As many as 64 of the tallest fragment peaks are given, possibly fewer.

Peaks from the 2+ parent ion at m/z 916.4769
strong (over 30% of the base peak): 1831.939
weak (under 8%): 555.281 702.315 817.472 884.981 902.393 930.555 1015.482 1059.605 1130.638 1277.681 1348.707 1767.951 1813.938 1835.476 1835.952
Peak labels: 817.472 is y7 | 930.555 is y8 +L | 1059.605 is y9 +E | 1130.638 is y10 +A | 1277.681 is y11 +M(+15.99) | 1348.707 is y12 +A | 555.281 is b6 | 702.315 is b7 +M(+15.99) | 902.393 is b9 +AE | 1015.482 is b10 +L | 1831.939 is precursor
Call: (-17.03)-QASTIAM(+15.99)AELPPTHPIR, probable
Modified residues: cyclisation to pyroglutamate on the N-terminus and oxidation on M7
Mass error: +5.1 ppm
Share of listed intensity explained: 91%
Bonds covered: 6 of 16
Source protein: 14-3-3 protein (AM587_10008175, W2MRI8)
Order not shown by the fragments: Q1-I5, P11-R17

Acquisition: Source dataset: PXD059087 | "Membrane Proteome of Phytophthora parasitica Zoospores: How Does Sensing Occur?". In terms of species, the sample is from Phytophthora nicotianae. The sample: material: zoospore flagella membrane fraction; time: zoospore stage; medium: V8 liquid medium, then 2% water agar for 7 days, zoospores released in water; extract: membrane-enriched (Mem-PER), SDS-PAGE gel band in-gel tryptic digest. Proteolysis: trypsin. The spectra were recorded on timsTOF Pro.